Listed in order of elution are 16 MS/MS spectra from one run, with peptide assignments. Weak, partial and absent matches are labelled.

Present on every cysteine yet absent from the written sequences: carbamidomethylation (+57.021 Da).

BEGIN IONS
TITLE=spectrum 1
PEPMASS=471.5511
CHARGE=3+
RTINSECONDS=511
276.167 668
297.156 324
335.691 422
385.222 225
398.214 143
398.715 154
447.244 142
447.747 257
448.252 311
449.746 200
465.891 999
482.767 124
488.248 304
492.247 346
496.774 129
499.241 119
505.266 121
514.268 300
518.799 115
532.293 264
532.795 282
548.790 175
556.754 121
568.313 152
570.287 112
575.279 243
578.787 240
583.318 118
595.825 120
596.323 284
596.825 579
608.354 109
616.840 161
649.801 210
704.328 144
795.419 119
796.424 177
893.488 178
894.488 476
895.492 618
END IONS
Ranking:
#1 NSVDHGVESPDTR | 99%
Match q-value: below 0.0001; Order taken from the database: S2-V3, H5-V7, P10-D11, T12-R13
Labelled peaks:
276.167	y2
488.248	y4
575.279	y5
704.328	y6
499.241	y9(2+)
556.754	y10(2+)
649.801	y12(2+)

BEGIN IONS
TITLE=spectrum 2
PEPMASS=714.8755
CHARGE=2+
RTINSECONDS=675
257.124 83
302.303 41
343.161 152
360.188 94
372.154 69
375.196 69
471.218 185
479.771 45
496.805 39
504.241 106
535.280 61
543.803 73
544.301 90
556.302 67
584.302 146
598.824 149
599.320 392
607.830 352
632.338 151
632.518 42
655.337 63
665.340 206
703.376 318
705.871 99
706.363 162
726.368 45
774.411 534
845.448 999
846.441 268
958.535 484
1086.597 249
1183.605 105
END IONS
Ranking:
#1 VDQQLAAAKEEAR | 99%
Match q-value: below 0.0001; Protein match: Response regulator FrzS (frzS, Q1D4U9); Order taken from the database: A12-R13
Labelled peaks:
375.196	y3
504.241	y4
632.338	y5
703.376	y6
774.411	y7
845.448	y8
958.535	y9
479.771	y9(2+)
1086.597	y10
543.803	y10(2+)
607.830	y11(2+)
665.340	y12(2+)
343.161	b3
471.218	b4
584.302	b5
655.337	b6
726.368	b7
1183.605	b11
535.280	y10-NH3(2+)
598.824	y11-H2O(2+)
599.320	y11-NH3(2+)
705.871	p-H2O(2+)
706.363	p-NH3(2+)
257.124	internal QQ
372.154	internal DQQ
544.301	y10(2+) M+1

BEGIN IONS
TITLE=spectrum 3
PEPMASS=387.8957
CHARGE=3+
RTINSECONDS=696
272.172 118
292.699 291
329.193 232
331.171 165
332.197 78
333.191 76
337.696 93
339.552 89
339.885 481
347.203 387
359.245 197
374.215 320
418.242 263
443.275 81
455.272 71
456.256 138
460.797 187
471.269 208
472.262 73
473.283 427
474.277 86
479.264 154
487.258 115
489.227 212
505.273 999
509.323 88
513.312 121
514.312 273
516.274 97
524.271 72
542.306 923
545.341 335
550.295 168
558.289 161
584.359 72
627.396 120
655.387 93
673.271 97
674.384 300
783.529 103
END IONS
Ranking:
#1 RKVEVAFGQK | 90%
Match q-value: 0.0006; Protein match: DUF3108 domain-containing protein (MXAN_2637, Q1D917); Order taken from the database: R1-E4, G8-K10
Labelled peaks:
332.197	y3
479.264	y4
550.295	y5
513.312	b4

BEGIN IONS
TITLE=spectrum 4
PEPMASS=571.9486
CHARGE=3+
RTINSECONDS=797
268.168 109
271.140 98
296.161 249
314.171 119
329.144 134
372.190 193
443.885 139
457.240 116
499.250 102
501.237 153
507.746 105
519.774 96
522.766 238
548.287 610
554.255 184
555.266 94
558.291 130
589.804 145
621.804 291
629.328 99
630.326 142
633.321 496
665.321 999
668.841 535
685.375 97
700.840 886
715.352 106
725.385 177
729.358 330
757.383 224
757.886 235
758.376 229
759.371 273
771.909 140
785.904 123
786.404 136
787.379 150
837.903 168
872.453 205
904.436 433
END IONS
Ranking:
#1 EALASM[Oxidation]GGNPDRINPR | 90%
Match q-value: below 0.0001; Protein match: Aconitate hydratase (acnA, Q1DCK3); Order taken from the database: E1-A2, G8-R16
Labelled peaks:
519.774	y9(2+)
548.287	y10(2+)
621.804	y11(2+)
665.321	y12(2+)
700.840	y13(2+)
757.383	y14(2+)
314.171	b3
589.804	y11-CH4SO(2+)
633.321	y12-CH4SO(2+)
668.841	y13-CH4SO(2+)
725.385	y14-CH4SO(2+)
296.161	b3-H2O
757.886	y14(2+) M+1

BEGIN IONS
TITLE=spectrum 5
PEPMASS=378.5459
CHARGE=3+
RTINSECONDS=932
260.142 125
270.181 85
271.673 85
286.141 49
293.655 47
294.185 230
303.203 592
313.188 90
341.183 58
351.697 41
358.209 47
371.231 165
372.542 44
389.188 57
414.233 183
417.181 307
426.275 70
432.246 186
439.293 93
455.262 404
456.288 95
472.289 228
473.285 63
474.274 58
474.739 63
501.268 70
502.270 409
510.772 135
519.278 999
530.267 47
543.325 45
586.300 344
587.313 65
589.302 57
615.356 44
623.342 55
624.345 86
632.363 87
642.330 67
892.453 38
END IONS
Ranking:
#1 LKEMISEVGK | 99%
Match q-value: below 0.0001; Protein match: Polyketide synthase type I (MXAN_4300, Q1D4E8); Order taken from the database: V8-K10
Labelled peaks:
303.203	y3
432.246	y4
519.278	y5
260.142	y5(2+)
632.363	y6
892.453	y8
510.772	y9(2+)
371.231	b3
502.270	b4
615.356	b5
351.697	b6(2+)
414.233	y4-H2O
501.268	y5-H2O
474.274	a4
372.542	p-H2O(3+)
286.141	internal EVG
389.188	internal KEM

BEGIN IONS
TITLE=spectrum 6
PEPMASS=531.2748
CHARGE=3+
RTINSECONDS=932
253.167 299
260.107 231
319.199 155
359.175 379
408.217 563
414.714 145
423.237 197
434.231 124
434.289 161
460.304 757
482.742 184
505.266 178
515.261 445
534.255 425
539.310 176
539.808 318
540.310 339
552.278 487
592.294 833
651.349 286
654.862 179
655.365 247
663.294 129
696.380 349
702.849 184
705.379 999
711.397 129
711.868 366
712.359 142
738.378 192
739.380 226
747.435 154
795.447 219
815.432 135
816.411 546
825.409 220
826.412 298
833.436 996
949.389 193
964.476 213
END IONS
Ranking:
#1 GIEKGPGQSSVEFTR | 90%
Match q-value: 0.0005; Protein match: Lipoprotein (MXAN_0662, Q1DEJ3); Order taken from the database: G1-Q8, F13-R15
Labelled peaks:
423.237	y3
552.278	y4
651.349	y5
738.378	y6
825.409	y7
702.849	y13-NH3(2+)

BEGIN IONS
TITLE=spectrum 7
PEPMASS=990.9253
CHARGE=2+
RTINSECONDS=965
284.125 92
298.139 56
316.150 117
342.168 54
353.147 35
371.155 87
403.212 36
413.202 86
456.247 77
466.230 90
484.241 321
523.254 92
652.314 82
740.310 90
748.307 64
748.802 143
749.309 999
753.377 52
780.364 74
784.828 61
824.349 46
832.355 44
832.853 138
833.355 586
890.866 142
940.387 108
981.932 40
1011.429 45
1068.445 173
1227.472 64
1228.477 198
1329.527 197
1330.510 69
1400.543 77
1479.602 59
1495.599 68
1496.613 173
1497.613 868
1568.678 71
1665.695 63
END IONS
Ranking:
#1 ISDPAPATCGACGAEGSMTK | 99%
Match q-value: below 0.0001; Protein match: Regulatory protein, FmdB family (MXAN_3699, Q1D637); Order taken from the database: I1-S2, P6-A7, C12-E15, S17-K20
Labelled peaks:
466.230	y4
523.254	y5
940.387	y9
1011.429	y10
1068.445	y11
1228.477	y12
1329.527	y13
1497.613	y15
749.309	y15(2+)
784.828	y16(2+)
1665.695	y17
833.355	y17(2+)
890.866	y18(2+)
316.150	b3
413.202	b4
484.241	b5
753.377	b8
1479.602	y15-H2O
740.310	y15-H2O(2+)
824.349	y17-H2O(2+)
298.139	b3-H2O
456.247	a5
284.125	internal DPA
371.155	internal SDPA

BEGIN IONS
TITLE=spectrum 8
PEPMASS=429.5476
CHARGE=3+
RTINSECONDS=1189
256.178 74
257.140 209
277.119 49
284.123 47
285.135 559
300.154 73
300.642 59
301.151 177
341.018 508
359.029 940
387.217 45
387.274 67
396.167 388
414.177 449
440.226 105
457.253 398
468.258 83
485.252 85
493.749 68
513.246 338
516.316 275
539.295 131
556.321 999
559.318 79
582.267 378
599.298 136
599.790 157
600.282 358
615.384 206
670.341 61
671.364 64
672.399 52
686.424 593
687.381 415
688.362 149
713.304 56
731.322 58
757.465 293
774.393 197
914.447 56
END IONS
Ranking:
#1 HFEVSMVRPNA | 99%
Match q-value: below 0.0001; Protein match: LysM domain protein (MXAN_0563, Q1DEU1); Order taken from the database: H1-F2, P9-N10
Labelled peaks:
301.151	y3
457.253	y4
556.321	y5
774.393	y7
285.135	b2
414.177	b3
513.246	b4
600.282	b5
300.642	b5(2+)
731.322	b6
493.749	b8(2+)
599.298	b10(2+)
284.123	y3-NH3
440.226	y4-NH3
539.295	y5-NH3
670.341	y6-NH3
396.167	b3-H2O
582.267	b5-H2O
713.304	b6-H2O
257.140	a2
485.252	a4
256.178	internal VR
277.119	internal FE
387.217	internal MVR
Probable co-eluting peptide: VAAVEVLR (2+, m/z 428.77): y3 387.274, y4 516.316, y5 615.384, y6 686.424

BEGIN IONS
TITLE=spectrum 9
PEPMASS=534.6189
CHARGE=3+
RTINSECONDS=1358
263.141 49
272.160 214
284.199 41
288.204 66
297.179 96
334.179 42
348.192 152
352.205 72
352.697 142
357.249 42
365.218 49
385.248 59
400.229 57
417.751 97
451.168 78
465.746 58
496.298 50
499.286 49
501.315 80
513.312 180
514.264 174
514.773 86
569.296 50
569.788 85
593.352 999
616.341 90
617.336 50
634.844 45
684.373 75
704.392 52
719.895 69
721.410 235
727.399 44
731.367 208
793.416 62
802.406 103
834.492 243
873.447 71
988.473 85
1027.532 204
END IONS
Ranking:
#1 YAVLQPHYNLVER | 99%
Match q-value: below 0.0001; Protein match: Oxidoreductase, aldo/keto reductase family (MXAN_0391, Q1DFB1); Order taken from the database: L4-Q5, Y8-R13
Labelled peaks:
793.416	y6
465.746	y7(2+)
1027.532	y8
514.264	y8(2+)
634.844	y10(2+)
684.373	y11(2+)
719.895	y12(2+)
334.179	b3
499.286	y4-NH3
569.296	y9-H2O(2+)
569.788	y9-NH3(2+)
Probable co-eluting peptide: VLATQVDAADDNVLR (3+, m/z 533.95): b3 284.199, y2 288.204, b4 385.248, y4 501.315, y5 616.341, b7 727.399, y6 731.367, y7 802.406, y8 873.447, y9 988.473

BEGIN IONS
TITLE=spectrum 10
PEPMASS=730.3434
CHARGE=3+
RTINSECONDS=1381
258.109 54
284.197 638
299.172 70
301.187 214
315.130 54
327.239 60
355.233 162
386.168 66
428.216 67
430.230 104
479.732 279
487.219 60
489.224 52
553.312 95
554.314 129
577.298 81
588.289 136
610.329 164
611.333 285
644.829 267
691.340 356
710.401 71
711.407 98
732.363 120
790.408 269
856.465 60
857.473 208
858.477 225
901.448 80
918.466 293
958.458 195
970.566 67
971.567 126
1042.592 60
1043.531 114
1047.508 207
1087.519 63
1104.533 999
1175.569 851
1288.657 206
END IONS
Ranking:
#1 GMPPPPPLDEEAPEAESAQAR | 60%
Labelled peaks:
732.363	y7
958.458	y9
479.732	y9(2+)

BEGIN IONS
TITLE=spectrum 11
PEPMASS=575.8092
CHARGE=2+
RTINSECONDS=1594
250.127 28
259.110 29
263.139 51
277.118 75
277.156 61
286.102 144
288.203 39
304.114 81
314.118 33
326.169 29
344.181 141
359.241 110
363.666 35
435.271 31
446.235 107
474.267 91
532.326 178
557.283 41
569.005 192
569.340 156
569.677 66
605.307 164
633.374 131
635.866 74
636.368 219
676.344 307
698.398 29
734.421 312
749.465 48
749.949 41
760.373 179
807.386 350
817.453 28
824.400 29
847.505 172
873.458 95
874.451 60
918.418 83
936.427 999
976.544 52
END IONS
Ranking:
#1 SSELTTPFLR | 99%
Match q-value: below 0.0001; Protein match: Oxygen-dependent FAD-linked oxidoreductase (MXAN_6144, Q1CZ98); Order taken from the database: L9-R10
Labelled peaks:
288.203	y2
435.271	y3
532.326	y4
633.374	y5
734.421	y6
847.505	y7
976.544	y8
304.114	b3
286.102	b3-H2O
Probable co-eluting peptide: TIEMAMDALR (2+, m/z 575.78): b3 344.181, y3 359.241, y4 474.267, y5 605.307, y6 676.344, y7 807.386, y8 936.427

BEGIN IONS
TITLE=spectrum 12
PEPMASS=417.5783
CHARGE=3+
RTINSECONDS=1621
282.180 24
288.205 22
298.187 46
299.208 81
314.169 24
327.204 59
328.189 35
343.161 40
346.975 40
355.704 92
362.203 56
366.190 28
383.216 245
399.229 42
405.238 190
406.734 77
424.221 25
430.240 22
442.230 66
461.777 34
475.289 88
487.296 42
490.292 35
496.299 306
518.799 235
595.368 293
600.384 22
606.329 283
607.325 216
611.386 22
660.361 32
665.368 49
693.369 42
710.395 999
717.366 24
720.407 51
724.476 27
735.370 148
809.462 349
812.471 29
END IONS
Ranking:
#1 TIGGLVDVLHAR | 99%
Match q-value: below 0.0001; Protein match: Acyl carrier protein (MXAN_3949, Q1D5E4); Order taken from the database: T1-I2, H10-R12
Labelled peaks:
383.216	y3
496.299	y4
595.368	y5
298.187	y5(2+)
710.395	y6
355.704	y6(2+)
809.462	y7
405.238	y7(2+)
461.777	y8(2+)
490.292	y9(2+)
518.799	y10(2+)
366.190	y3-NH3
693.369	y6-NH3
314.169	internal VDV
327.204	internal GGLV
328.189	internal LVD

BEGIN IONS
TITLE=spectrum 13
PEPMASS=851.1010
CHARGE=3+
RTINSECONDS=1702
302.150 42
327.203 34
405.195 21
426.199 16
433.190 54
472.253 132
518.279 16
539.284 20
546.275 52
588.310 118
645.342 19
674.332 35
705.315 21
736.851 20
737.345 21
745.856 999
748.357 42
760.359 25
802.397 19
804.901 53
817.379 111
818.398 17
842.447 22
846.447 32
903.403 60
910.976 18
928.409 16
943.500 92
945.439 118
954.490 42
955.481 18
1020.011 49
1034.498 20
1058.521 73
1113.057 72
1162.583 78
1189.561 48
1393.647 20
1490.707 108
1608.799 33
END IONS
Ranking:
#1 VQVWMSHGDRVEALPPGFEAIGR | 90%
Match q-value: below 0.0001; Protein match: GMP synthase [glutamine-hydrolyzing] (guaA, Q1D5W6); Order taken from the database: V1-Q2, G8-A13, P16-R23
Labelled peaks:
846.447	y8
943.500	y9
472.253	y9(2+)
842.447	y16(2+)
910.976	y17(2+)
954.490	y18(2+)
1020.011	y19(2+)
1113.057	y20(2+)
1162.583	y21(2+)
327.203	b3
748.357	b13(2+)
1608.799	b14
804.901	b14(2+)
426.199	b7-NH3(2+)
302.150	internal PGF
Probable co-eluting peptide: VIPGFMIQGGDPTGTGR (2+, m/z 851.93): y6 588.310, b6 645.342, y8 760.359, y9 817.379, y10 945.439, y11 1058.521, y12 1189.561, y14 1393.647, y15 1490.707

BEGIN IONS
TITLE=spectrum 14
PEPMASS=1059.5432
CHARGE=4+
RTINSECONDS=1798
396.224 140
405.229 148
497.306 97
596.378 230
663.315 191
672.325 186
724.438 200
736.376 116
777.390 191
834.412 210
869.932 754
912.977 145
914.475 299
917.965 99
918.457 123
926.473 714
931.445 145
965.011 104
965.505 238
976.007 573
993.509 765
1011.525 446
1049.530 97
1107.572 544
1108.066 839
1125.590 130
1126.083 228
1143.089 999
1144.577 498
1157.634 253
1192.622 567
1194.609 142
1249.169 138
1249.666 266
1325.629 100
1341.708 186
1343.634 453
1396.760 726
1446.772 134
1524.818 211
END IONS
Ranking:
#1 TLANQEHHPESVPINALVAVEGTPLQEQQRVETVDMVR | 90%
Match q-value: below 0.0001; Protein match: Biotin synthase (bioB, Q1DCV9); Order taken from the database: T1-H8, P9-V12, P13-I14, V20-E21, P24-D35, M36-R38
Labelled peaks:
405.229	y3
914.475	y15(2+)
965.011	y16(2+)
993.509	y17(2+)
1107.572	y19(2+)
1143.089	y20(2+)
1192.622	y21(2+)
1249.169	y22(2+)
1341.708	y24(2+)
1446.772	y26(2+)
931.445	b8
1343.634	b12
672.325	b12(2+)
777.390	b14(2+)
834.412	b15(2+)
869.932	b16(2+)
926.473	b17(2+)
976.007	b18(2+)
1011.525	b19(2+)
1125.590	b21(2+)
736.376	y12-H2O(2+)
1049.530	y18-NH3(2+)
1325.629	b12-H2O
663.315	b12-H2O(2+)
917.965	b17-NH3(2+)
396.224	internal PINA
965.505	y16(2+) M+1
1108.066	y19(2+) M+1
1126.083	b21(2+) M+1
1249.666	y22(2+) M+1

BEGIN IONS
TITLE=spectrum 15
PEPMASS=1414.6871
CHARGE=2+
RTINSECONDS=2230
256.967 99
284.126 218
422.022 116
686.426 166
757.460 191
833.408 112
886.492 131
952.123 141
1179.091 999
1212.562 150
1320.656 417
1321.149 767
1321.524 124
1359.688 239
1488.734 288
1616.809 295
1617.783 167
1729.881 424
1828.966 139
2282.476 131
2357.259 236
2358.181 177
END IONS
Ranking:
#1 STPADPGSSEAVLQECEALEAEVAVLR | 90%
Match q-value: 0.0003; Protein match: Uncharacterized protein (MXAN_0371, Q1DFC8); Order taken from the database: S1-T2, P3-D5, P6-A11, C16-L19, E22-R27
Labelled peaks:
686.426	y6
757.460	y7
886.492	y8
1359.688	y12
1488.734	y13
1616.809	y14
1729.881	y15
1828.966	y16
1179.091	y22(2+)
1320.656	y25(2+)
1212.562	b13
284.126	internal PAD
1321.149	y25(2+) M+1

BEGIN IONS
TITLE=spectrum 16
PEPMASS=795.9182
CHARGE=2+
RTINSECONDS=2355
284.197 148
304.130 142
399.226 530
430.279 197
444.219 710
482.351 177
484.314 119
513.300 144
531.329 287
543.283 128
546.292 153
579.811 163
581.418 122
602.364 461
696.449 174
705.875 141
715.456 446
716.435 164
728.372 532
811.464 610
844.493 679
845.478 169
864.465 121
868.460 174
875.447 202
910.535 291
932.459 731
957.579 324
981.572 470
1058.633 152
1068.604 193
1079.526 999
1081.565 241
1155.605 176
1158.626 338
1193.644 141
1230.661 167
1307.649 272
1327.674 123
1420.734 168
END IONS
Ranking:
#1 GIIDIFGFGQVPDGR | 99%
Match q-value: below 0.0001; Protein match: non-specific serine/threonine protein kinase (pkn9, Q1DEA2); Order taken from the database: G1-I2, G9-Q10, P12-R15
Labelled peaks:
444.219	y4
543.283	y5
728.372	y7
875.447	y8
932.459	y9
1079.526	y10
1307.649	y12
1420.734	y13
284.197	b3
399.226	b4
Probable co-eluting peptide: RVLIVDDVASSGDTLELATALAR (3+, m/z 795.77): y4 430.279, y5 531.329, b5 581.418, y6 602.364, b7 811.464, y8 844.493, b8 910.535, y9 957.579, b9 981.572, b10 1068.604

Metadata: Sample from Myxococcus xanthus DK 1622. The study asks how the phosphorylated single-domain response regulator EpsW activates exopolysaccharide biosynthesis in Myxococcus xanthus. It compares whole-cell proteomes of an epsW deletion mutant and wild type, and uses MiniTurbo proximity labelling (mTurbo-EpsW versus an sfGFP-mTurbo control) in wild type, difE and difD difG mutant backgrounds to find EpsW interaction partners. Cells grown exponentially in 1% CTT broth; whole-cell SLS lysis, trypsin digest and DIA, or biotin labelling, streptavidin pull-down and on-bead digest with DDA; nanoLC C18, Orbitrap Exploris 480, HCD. Sample conditions: strain: DK1622 background; material: cells. Protease: trypsin. Acquisition: HCD on Orbitrap Exploris 480.